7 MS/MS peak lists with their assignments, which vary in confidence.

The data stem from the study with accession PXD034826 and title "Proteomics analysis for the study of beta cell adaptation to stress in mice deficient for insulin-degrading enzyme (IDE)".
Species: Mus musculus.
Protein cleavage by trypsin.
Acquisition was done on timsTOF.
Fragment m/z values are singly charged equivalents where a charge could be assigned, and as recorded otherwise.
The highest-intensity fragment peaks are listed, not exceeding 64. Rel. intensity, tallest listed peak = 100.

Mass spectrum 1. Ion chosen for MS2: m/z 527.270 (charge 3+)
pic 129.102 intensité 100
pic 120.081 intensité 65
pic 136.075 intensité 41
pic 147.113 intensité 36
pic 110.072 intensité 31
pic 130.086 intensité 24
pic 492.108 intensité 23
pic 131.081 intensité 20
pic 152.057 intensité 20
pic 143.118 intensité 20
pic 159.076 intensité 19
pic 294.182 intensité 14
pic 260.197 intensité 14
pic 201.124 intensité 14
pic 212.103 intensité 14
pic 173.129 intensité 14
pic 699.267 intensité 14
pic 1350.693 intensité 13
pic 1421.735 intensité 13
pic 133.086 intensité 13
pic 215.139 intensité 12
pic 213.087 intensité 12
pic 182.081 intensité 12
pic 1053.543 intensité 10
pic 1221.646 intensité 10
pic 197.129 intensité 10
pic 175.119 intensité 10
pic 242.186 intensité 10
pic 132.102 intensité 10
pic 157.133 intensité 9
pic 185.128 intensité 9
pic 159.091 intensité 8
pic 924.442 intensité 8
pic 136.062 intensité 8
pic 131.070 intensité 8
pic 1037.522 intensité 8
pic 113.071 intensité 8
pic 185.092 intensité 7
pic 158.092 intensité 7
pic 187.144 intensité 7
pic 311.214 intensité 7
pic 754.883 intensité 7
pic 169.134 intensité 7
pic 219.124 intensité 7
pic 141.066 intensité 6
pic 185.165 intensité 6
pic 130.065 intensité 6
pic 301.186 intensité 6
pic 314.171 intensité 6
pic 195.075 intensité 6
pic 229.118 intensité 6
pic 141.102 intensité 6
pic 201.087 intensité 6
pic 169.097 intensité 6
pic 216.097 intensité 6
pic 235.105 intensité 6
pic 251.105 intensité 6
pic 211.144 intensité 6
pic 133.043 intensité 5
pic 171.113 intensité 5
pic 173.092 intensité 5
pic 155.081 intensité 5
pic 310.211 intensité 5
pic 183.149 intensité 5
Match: ASAELALGENNEVLK and a sodium ion in place of a proton (+21.982 Da), position not fixed by the fragments
Estimated confidence: good, 90%
Annotated peaks:
m/z 129.102: y1-H2O
m/z 130.086: y1-NH3
m/z 131.081: a2
m/z 141.066: b2-H2O
m/z 147.113: y1
m/z 159.076: b2
m/z 212.103: b3-H2O
m/z 242.186: y2-H2O
m/z 260.197: y2
m/z 314.171: internal-AEL
m/z 754.883: y14^2
m/z 924.442: y8
m/z 1037.522: y9
m/z 1221.646: y11
m/z 1350.693: y12
m/z 1421.735: y13

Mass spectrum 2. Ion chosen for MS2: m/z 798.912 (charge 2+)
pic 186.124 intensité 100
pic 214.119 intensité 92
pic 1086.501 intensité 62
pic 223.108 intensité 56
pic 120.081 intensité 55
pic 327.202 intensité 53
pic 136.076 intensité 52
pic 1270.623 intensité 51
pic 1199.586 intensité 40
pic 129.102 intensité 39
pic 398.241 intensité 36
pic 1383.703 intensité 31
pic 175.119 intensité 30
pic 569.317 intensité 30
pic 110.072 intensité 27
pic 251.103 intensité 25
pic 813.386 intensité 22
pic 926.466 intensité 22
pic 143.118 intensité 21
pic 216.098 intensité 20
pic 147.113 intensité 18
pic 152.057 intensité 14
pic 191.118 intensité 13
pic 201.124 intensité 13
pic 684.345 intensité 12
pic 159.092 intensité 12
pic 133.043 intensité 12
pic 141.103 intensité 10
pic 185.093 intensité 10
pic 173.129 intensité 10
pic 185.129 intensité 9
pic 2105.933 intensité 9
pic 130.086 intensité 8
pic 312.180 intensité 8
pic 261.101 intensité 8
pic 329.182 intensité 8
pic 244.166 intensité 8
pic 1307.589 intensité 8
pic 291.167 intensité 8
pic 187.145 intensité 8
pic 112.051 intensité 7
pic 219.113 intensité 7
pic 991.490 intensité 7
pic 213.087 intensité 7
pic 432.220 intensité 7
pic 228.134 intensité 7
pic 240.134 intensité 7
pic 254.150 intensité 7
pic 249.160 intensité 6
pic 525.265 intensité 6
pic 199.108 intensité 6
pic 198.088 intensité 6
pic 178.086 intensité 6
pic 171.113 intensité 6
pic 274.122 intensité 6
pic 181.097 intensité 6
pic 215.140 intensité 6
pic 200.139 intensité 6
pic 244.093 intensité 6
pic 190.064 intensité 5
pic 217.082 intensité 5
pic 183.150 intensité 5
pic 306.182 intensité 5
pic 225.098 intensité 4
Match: (cam)-GVIALC(cam)IEDGSIHR
Estimated confidence: fair, 70%
Annotated peaks:
m/z 110.072: immonium H
m/z 133.043: immonium C(cam)
m/z 173.129: internal-SI-CO
m/z 175.119: y1
m/z 185.129: internal-IA
m/z 186.124: a2
m/z 201.124: internal-SI
m/z 214.119: b2
m/z 274.122: internal-LC(cam)
m/z 312.180: y2
m/z 327.202: b3
m/z 398.241: b4
m/z 569.317: y5
m/z 684.345: y6
m/z 813.386: y7
m/z 926.466: y8
m/z 1086.501: y9
m/z 1199.586: y10
m/z 1270.623: y11
m/z 1383.703: y12

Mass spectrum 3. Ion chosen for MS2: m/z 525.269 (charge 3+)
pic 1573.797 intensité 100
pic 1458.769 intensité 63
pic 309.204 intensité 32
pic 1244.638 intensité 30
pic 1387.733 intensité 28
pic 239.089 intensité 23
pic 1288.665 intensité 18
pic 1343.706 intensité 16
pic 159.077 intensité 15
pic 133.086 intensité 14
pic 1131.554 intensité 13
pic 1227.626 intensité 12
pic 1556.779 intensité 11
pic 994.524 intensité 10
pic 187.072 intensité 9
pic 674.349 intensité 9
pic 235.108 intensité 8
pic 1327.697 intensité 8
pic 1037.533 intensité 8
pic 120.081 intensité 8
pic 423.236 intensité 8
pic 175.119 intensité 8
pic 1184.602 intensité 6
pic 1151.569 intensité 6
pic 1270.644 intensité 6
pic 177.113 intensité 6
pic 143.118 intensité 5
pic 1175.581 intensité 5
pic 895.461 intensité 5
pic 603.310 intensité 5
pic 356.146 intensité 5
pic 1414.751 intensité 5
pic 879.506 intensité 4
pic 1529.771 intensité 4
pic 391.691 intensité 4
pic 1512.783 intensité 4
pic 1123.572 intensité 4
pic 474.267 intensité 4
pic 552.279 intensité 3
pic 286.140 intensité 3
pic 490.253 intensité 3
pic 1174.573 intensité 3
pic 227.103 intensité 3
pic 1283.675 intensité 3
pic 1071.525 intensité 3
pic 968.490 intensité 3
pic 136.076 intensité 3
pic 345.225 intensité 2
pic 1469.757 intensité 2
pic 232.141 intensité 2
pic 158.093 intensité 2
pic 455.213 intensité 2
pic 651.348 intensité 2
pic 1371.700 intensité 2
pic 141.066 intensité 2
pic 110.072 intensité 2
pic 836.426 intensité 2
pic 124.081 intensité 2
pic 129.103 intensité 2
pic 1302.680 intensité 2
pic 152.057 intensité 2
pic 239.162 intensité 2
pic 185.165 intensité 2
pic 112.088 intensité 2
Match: no confident match

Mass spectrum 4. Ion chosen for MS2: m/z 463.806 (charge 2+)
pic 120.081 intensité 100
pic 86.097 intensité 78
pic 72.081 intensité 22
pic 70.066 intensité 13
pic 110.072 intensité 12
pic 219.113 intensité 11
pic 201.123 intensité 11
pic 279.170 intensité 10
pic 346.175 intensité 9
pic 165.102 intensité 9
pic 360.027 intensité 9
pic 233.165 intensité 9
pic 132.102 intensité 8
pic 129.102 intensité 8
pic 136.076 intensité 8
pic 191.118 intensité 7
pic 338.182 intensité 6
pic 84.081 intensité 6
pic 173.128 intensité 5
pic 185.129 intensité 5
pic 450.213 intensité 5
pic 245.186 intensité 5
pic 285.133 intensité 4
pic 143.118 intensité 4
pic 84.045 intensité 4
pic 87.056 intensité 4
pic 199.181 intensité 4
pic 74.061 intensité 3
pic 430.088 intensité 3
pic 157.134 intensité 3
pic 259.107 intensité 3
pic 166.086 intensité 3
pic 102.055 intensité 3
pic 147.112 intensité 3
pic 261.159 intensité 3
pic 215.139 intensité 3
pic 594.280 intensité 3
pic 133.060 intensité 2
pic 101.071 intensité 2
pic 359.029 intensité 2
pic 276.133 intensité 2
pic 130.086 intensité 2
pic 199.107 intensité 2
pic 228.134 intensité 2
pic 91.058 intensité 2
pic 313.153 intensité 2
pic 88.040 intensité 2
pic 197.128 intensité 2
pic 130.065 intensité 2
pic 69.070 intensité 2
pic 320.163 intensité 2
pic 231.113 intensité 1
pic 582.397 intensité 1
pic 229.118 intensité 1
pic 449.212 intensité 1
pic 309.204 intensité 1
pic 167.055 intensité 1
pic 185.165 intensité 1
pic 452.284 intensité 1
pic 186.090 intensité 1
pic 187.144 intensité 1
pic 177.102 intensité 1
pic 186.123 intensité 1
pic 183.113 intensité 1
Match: not identified

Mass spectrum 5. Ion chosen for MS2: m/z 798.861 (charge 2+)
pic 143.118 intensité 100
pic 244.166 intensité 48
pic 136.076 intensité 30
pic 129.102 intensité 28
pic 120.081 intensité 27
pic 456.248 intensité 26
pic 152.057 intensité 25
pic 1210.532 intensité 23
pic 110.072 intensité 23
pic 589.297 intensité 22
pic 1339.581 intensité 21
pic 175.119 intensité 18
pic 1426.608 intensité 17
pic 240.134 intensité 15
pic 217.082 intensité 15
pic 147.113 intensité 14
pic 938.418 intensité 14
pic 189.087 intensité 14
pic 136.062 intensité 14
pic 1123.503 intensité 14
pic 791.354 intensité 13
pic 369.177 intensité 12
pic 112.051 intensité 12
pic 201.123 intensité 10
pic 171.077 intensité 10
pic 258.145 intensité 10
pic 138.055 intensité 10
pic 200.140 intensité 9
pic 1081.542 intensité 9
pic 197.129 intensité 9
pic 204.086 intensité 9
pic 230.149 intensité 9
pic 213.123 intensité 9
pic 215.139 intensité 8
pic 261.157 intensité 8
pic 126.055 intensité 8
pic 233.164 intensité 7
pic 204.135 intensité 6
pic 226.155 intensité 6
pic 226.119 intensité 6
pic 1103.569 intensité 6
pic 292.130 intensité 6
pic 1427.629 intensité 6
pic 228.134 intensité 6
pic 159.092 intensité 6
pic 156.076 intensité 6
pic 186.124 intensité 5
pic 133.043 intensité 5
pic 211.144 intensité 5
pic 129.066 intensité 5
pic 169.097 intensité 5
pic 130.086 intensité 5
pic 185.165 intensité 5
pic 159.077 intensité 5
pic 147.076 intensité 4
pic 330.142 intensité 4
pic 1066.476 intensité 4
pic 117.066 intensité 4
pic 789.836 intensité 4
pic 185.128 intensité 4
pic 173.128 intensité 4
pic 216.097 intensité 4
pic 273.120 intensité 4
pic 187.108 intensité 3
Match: (cam)-ISESGQFSDGLEDR
Estimated confidence: good, 85%
Molecular formula: C65H101N19O28
Annotated peaks:
m/z 120.081: immonium F
m/z 143.118: a1
m/z 175.119: y1
m/z 189.087: internal-SE-CO
m/z 217.082: internal-SE
m/z 230.149: a2
m/z 240.134: b2-H2O
m/z 258.145: b2
m/z 273.120: y2-NH3
m/z 369.177: b3-H2O
m/z 589.297: y5
m/z 791.354: y7
m/z 938.418: y8
m/z 1066.476: y9
m/z 1123.503: y10
m/z 1210.532: y11
m/z 1339.581: y12
m/z 1426.608: y13

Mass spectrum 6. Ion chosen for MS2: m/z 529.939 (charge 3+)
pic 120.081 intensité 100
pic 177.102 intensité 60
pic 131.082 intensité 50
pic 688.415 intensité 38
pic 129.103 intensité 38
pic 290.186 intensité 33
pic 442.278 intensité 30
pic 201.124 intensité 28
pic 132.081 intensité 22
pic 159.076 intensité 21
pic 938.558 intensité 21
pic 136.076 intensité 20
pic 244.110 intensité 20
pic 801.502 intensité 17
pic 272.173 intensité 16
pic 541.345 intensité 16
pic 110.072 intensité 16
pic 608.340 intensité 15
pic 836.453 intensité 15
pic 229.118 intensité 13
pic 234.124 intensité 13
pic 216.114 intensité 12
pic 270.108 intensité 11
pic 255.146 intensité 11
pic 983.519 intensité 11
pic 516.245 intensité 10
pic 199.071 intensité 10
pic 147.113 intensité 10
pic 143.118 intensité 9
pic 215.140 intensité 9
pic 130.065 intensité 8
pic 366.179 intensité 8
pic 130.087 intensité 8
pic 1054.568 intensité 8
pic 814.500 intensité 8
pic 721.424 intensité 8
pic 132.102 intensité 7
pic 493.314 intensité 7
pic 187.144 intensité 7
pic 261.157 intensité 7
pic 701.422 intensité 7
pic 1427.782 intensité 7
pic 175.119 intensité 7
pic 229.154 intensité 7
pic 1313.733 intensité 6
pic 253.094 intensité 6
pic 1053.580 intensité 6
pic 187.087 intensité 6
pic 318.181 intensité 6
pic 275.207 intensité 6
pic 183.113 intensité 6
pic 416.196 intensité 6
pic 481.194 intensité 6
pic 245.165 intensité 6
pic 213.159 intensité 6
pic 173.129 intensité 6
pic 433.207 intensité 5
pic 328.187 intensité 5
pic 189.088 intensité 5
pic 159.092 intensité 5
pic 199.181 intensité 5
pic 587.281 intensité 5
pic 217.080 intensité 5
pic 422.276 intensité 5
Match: (cam)-FLDTAFDLDAFKK
Estimated confidence: fair, 70%
Annotated peaks:
m/z 120.081: immonium F
m/z 129.103: y1-H2O
m/z 130.087: y1-NH3
m/z 147.113: y1
m/z 177.102: a1
m/z 275.207: y2
m/z 290.186: a2
m/z 318.181: b2
m/z 422.276: y3
m/z 433.207: b3
m/z 493.314: y4
m/z 516.245: b4-H2O
m/z 587.281: b5-H2O
m/z 608.340: y5
m/z 721.424: y6
m/z 836.453: y7
m/z 983.519: y8

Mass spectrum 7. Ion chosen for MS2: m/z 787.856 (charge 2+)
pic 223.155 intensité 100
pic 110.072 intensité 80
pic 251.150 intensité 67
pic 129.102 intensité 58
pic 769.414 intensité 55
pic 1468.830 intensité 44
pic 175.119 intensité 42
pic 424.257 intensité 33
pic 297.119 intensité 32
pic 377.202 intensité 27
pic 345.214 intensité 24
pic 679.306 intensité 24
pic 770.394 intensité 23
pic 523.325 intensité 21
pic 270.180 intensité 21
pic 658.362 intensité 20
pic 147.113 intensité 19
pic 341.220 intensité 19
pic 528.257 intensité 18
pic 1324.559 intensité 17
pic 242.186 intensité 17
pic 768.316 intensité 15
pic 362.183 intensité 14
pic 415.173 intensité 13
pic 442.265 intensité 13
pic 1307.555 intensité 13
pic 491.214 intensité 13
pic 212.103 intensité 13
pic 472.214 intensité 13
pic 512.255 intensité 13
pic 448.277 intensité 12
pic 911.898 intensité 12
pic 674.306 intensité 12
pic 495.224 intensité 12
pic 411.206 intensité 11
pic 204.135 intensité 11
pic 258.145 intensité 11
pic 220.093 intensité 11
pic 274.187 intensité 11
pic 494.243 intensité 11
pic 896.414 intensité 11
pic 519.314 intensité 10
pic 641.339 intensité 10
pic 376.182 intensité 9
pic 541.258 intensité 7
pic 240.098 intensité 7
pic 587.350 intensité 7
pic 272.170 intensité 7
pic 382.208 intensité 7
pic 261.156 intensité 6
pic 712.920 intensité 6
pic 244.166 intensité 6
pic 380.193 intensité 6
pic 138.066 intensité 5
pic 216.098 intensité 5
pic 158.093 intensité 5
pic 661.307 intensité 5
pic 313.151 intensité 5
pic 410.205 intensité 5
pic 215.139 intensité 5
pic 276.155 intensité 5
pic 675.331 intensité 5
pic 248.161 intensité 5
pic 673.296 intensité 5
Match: HIEDSGEKPNTFSN
Estimated confidence: fair, 75%
Annotated peaks:
m/z 110.072: immonium H
m/z 220.093: y2
m/z 223.155: a2
m/z 251.150: b2
m/z 313.151: internal-PNT
m/z 362.183: b3-H2O
m/z 380.193: b3
m/z 495.224: b4
m/z 679.306: y6
m/z 768.316: b7
m/z 896.414: b8
m/z 1324.559: y12